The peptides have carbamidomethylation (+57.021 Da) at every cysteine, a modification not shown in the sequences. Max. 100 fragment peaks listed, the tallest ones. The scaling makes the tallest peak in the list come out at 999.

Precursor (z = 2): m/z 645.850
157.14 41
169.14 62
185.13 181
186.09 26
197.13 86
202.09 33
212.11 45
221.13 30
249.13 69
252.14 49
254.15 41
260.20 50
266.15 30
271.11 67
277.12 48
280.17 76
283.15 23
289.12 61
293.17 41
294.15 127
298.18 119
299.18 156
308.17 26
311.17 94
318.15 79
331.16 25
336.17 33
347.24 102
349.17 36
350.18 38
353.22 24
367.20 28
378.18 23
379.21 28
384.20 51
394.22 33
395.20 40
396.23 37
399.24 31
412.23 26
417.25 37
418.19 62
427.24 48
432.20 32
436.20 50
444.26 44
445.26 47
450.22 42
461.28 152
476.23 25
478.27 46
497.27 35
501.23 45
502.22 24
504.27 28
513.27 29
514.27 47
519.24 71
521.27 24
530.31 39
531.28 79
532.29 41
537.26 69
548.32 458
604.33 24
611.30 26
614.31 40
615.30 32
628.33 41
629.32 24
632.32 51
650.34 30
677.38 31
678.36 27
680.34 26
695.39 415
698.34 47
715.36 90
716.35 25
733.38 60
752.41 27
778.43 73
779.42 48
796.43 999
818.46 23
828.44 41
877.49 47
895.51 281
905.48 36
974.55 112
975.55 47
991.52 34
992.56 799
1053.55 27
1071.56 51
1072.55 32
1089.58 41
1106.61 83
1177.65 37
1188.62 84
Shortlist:
#1 LANPVTFSNSIK	99%
Molecular formula: C58H95N15O18 | Backbone bonds with an ion: 10 of 11 | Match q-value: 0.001
Peak assignments: 260.20 y2, 347.24 y3, 461.28 y4, 548.32 y5, 695.39 y6, 796.43 y7, 895.51 y8, 992.56 y9, 1106.61 y10, 1177.65 y11, 185.13 b2, 299.18 b3, 444.26 y4-NH3, 530.31 y5-H2O, 531.28 y5-NH3, 677.38 y6-H2O, 778.43 y7-H2O, 877.49 y8-H2O, 974.55 y9-H2O, 1089.58 y10-NH3, 378.18 b4-H2O, 379.21 b4-NH3, 478.27 b5-NH3, 157.14 a2, 271.11 a3, 715.36 a7

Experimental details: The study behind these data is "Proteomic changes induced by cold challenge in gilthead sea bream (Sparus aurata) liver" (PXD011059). The sample comes from Sparus aurata. Recorded for this sample: material: liver (pool of three fish); time: t0 (start, 18 °C); medium: experimental feed formulation; setting: recirculating aquaculture system tanks; extract: urea/thiourea/CHAPS protein extract, filter-aided tryptic digest. The proteins were cleaved with trypsin. Recorded on Q-Tof Ultima. Fragment m/z values are accurate only to about 0.5.